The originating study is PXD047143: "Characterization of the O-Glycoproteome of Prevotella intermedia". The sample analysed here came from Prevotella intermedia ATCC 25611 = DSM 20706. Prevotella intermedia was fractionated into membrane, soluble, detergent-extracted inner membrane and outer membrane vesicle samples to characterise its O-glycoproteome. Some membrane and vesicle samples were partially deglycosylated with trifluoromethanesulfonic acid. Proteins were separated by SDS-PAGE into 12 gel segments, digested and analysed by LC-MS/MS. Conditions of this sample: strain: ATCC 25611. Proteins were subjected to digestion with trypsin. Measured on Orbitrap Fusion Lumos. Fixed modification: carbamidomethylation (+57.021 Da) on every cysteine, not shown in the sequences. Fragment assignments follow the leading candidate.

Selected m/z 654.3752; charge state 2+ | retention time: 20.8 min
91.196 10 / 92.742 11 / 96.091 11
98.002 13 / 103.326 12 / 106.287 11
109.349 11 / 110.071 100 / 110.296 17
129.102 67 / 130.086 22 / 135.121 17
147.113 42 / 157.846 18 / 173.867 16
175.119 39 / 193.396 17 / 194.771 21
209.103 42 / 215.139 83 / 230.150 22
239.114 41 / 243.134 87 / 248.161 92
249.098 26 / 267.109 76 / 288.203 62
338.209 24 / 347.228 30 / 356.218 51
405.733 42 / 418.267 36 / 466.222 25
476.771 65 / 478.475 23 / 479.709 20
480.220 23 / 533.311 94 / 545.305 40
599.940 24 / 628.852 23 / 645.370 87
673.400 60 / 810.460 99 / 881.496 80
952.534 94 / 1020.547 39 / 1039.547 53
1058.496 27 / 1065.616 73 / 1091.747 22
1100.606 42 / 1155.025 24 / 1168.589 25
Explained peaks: 175.119 y1, 288.203 y2, 545.305 y4, 673.400 y5, 810.460 y6, 405.733 y6(2+), 881.496 y7, 952.534 y8, 476.771 y8(2+), 1065.616 y9, 533.311 y9(2+), 243.134 b2, 356.218 b3, 1020.547 b9, 338.209 b3-H2O, 215.139 a2, 645.370 p-H2O(2+), 209.103 AH internal, 110.071 H immonium
Top hit: EIIAAHKQELR - 0.50; else ELIAAHKQELR - 0.50
The I/L forms fit the peaks equally well.